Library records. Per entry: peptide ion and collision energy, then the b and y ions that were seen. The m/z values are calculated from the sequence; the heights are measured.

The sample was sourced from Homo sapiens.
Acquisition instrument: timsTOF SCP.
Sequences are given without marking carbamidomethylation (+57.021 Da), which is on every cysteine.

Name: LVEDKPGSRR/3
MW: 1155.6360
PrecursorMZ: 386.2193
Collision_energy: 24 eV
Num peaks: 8
286.667 42 y(5)++
350.714 46 y(6)++
408.228 54 y(7)++
472.749 100 y(8)++
475.274 20 y(4)
522.283 60 y(9)++
572.326 48 y(5)
700.421 13 y(6)

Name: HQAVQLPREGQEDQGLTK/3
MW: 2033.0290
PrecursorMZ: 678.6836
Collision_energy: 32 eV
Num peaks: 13
266.125 47 b(2)
530.288 29 b(9)++
546.325 20 y(5)
564.289 70 b(5)
661.352 38 y(6)
677.373 25 b(6)
679.339 100 y(12)++
687.350 48 b(12)++
735.881 62 y(13)++
744.863 54 b(13)++
799.910 33 y(14)++
884.963 25 y(16)++
948.992 52 y(17)++

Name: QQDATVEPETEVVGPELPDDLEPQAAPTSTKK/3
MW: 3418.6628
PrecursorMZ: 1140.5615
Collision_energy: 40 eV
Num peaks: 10
443.188 46 b(4)
514.790 74 y(10)++
635.854 39 y(12)++
643.305 58 b(6)
661.388 48 y(6)
732.425 55 y(7)
772.347 100 b(7)
799.407 55 y(15)++
855.949 82 y(16)++
997.508 81 y(19)++

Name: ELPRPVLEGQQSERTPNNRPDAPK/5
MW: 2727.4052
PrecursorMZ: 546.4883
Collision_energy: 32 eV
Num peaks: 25
243.134 4 b(2)
244.166 47 y(2)
315.203 76 y(3)
430.230 24 y(4)
504.765 53 y(9)++
527.282 53 y(5)
555.289 4 y(10)++
593.341 9 b(5)
624.341 45 b(11)++
633.339 57 y(11)++
692.409 65 b(6)
697.860 25 y(12)++
732.378 19 b(13)++
741.376 88 y(13)++
797.426 39 y(7)
805.406 100 y(14)++
805.493 30 b(7)
869.435 52 y(15)++
897.946 27 y(16)++
934.536 21 b(8)
962.467 45 y(17)++
991.557 8 b(9)
1008.522 41 y(9)
1019.009 26 y(18)++
1109.570 29 y(10)

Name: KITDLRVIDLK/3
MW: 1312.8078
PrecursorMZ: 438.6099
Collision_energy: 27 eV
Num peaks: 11
260.197 92 y(2)
428.784 69 y(7)++
458.261 28 b(4)
486.298 63 y(8)++
488.308 51 y(4)
527.816 71 b(9)++
536.822 100 y(9)++
584.358 66 b(10)++
593.364 55 y(10)++
743.477 8 y(6)
856.561 43 y(7)

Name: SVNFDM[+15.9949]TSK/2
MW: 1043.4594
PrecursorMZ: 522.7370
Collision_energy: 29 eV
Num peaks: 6
301.151 67 b(3)
335.193 100 y(3)
482.228 52 y(4)
597.255 32 y(5)
744.323 89 y(6)
858.366 61 y(7)

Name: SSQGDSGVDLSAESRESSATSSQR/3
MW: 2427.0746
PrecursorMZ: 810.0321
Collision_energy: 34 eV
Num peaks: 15
303.130 57 b(3)
360.151 82 b(4)
475.178 50 b(5)
562.210 41 b(6)
619.232 74 b(7)
662.808 80 y(12)++
741.843 88 y(14)++
823.390 65 y(8)
833.327 7 b(9)
855.898 80 y(16)++
933.943 100 y(18)++
952.433 49 y(9)
977.459 16 y(19)++
1034.973 63 y(20)++
1063.483 65 y(21)++

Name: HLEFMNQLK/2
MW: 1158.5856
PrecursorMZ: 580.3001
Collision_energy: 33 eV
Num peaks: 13
251.150 48 b(2)
260.197 44 y(2)
380.193 53 b(3)
388.255 62 y(3)
502.298 44 y(4)
527.261 85 b(4)
633.339 60 y(5)
658.302 100 b(5)
772.345 44 b(6)
780.407 84 y(6)
900.403 52 b(7)
909.450 79 y(7)
1022.534 39 y(8)

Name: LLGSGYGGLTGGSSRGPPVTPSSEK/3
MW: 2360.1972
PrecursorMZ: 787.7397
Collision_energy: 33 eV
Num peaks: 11
371.229 73 b(4)
428.250 46 b(5)
547.272 100 y(5)
591.314 63 b(6)
648.335 53 b(7)
844.441 60 y(8)
857.442 75 y(18)++
919.488 73 b(10)
995.995 63 y(21)++
998.515 44 y(10)
1068.022 82 y(23)++

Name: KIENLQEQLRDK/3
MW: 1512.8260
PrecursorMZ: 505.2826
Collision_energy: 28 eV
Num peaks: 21
243.140 54 b(4)++
262.140 46 y(2)
299.682 45 b(5)++
418.241 54 y(3)
458.746 67 y(7)++
485.272 92 b(4)
515.288 27 y(8)++
531.325 100 y(4)
572.309 40 y(9)++
598.356 71 b(5)
636.831 52 y(10)++
659.383 63 y(5)
684.367 46 b(11)++
693.373 49 y(11)++
726.414 35 b(6)
788.426 48 y(6)
855.457 34 b(7)
916.485 66 y(7)
1029.569 15 y(8)
1143.612 24 y(9)
1272.654 58 y(10)

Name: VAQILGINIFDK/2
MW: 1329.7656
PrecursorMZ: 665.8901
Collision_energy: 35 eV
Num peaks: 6
299.171 100 b(3)
409.208 84 y(3)
522.292 73 y(4)
806.441 66 y(7)
809.488 11 b(8)
919.525 48 y(8)

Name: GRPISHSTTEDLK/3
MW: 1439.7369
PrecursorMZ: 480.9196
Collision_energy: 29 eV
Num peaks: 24
260.197 100 y(2)
311.183 52 b(3)
324.682 55 b(6)++
368.198 31 b(7)++
375.224 65 y(3)
397.201 41 y(7)++
418.722 44 b(8)++
424.267 34 b(4)
465.730 68 y(8)++
469.246 21 b(9)++
504.266 20 y(4)
509.246 4 y(9)++
511.299 40 b(5)
533.767 47 b(10)++
591.281 66 b(11)++
605.314 18 y(5)
614.314 41 y(11)++
648.358 23 b(6)
706.362 34 y(6)
735.390 24 b(7)
793.394 51 y(7)
836.437 30 b(8)
930.453 10 y(8)
1017.485 26 y(9)